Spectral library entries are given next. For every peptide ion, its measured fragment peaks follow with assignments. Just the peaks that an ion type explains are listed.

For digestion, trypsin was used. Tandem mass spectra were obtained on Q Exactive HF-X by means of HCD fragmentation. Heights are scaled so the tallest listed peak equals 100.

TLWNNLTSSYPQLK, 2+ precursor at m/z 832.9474
{129.10, 17} y1-H2O, {130.09, 7} y1-NH3, {136.08, 25} Imm-Y, {147.12, 16} y1, {159.09, 96} Imm-W, {187.15, 55} a2, {215.14, 38} b2, {226.12, 14} internal PQ,
{228.14, 9} internal NL, {260.20, 11} y2, {301.13, 22} internal WN, {339.21, 8} internal PQL, {401.23, 9} b3, {415.18, 11} internal WNN, {485.32, 100} y4, {515.27, 8} b4,
{528.26, 7} internal LWNN, {612.29, 15} b5-NH3, {629.31, 8} b5, {648.38, 16} y5, {717.36, 8} y12-NH3++, {725.37, 10} b6-NH3, {735.41, 15} y6, {742.40, 10} b6,
{822.45, 37} y7, {824.44, 8} precursor-NH3++, {923.50, 77} y8, {1036.58, 24} y9, {1150.63, 27} y10, {1247.65, 6} y11-NH3, {1264.67, 29} y11, {1450.76, 12} y12
P(correct): 0.99

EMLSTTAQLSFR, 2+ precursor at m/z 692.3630
{102.06, 9} a1, {104.06, 13} Imm-M, {120.08, 40} Imm-F, {173.13, 13} internal LS-CO, {175.12, 33} y1, {201.13, 24} internal LS, {233.10, 77} a2, {243.08, 13} b2-H2O,
{261.09, 83} b2, {322.19, 10} y2, {356.17, 16} b3-H2O, {374.18, 10} b3, {409.23, 26} y3, {443.20, 11} b4-H2O, {522.31, 23} y4, {650.37, 31} y5,
{721.41, 47} y6, {822.46, 59} y7, {923.51, 52} y8, {992.54, 9} y9-H2O, {1010.54, 100} y9, {1123.63, 45} y10
P(correct): 0.99

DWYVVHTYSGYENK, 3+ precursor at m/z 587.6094
{110.07, 22} Imm-H, {129.10, 32} y1-H2O, {130.09, 8} y1-NH3, {136.08, 59} Imm-Y, {147.11, 14} y1, {159.09, 9} Imm-W, {187.09, 23} y3-NH3++, {235.15, 16} internal YV-CO,
{237.14, 11} internal VH, {244.13, 8} y2-NH3, {261.16, 22} y2, {263.14, 21} internal YV, {274.12, 100} a2, {284.11, 24} b2-H2O, {302.12, 39} b2, {499.27, 6} internal YVVH,
{540.75, 14} y9-H2O++, {549.75, 28} y9++, {590.28, 12} y10-H2O++, {599.29, 13} y10++, {610.29, 5} y5, {648.82, 9} y11++, {697.33, 11} y6, {721.35, 7} y12-H2O++,
{721.85, 8} y12-NH3++, {730.36, 30} y12++, {961.44, 24} y8, {1098.50, 12} y9, {1197.57, 5} y10
P(correct): 0.99

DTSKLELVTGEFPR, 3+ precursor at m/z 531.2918
{102.06, 14} Imm-E, {120.08, 16} Imm-F, {175.12, 54} y1, {189.09, 46} a2, {199.07, 30} b2-H2O, {217.08, 85} b2, {255.15, 15} y2-NH3, {286.11, 17} b3-H2O,
{304.12, 23} b3, {548.29, 22} y4, {605.31, 74} y5, {674.34, 29} b6, {706.36, 100} y6, {787.43, 50} b7
P(correct): 0.98